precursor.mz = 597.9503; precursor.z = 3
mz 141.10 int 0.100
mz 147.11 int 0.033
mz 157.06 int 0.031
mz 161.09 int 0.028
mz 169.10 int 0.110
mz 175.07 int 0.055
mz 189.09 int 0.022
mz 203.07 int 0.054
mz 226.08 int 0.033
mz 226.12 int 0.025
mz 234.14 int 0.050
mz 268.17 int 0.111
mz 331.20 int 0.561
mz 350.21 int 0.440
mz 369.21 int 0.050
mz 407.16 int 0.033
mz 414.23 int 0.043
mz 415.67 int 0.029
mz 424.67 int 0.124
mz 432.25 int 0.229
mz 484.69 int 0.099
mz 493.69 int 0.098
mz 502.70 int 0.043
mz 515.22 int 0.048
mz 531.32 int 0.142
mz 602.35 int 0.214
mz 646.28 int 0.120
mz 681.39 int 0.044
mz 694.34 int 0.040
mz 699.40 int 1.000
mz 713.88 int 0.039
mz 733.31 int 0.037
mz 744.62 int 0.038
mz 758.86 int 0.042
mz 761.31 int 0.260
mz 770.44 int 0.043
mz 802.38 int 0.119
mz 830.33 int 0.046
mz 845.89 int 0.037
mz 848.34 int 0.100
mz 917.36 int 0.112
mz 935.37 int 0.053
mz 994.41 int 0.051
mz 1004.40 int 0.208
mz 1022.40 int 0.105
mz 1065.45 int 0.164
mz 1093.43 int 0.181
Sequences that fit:
  DSGRETDSSSAPAVTPSK	confident
Modifications: none
Theoretical neutral mass: 1790.8282 Da
Bonds covered: 13 of 17
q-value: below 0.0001
From protein: Ubiquitin carboxyl-terminal hydrolase 14 (Usp14, Q9JMA1)
Protein positions: 221-238
Protein's organism: Mus musculus
Assignments:
147.11 y1
234.14 y2
331.20 y3
432.25 y4
531.32 y5
602.35 y6
699.40 y7
350.21 y7^2
770.44 y8
203.07 b2
646.28 b6
761.31 b7
848.34 b8
424.67 b8^2
935.37 b9
1022.40 b10
1093.43 b11
414.23 y4-H2O
681.39 y7-H2O
830.33 b8-H2O
415.67 b8-H2O^2
917.36 b9-H2O
1004.40 b10-H2O
502.70 b10-H2O^2
175.07 a2
733.31 a7
994.41 a10
1065.45 a11
141.10 AP-CO internal
169.10 AP internal
268.17 PAV internal
369.21 PAVT internal

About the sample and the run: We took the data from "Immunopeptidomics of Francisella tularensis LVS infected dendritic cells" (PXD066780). A protease was not used on the sample before the peptides were measured. The instrument used was Q Exactive.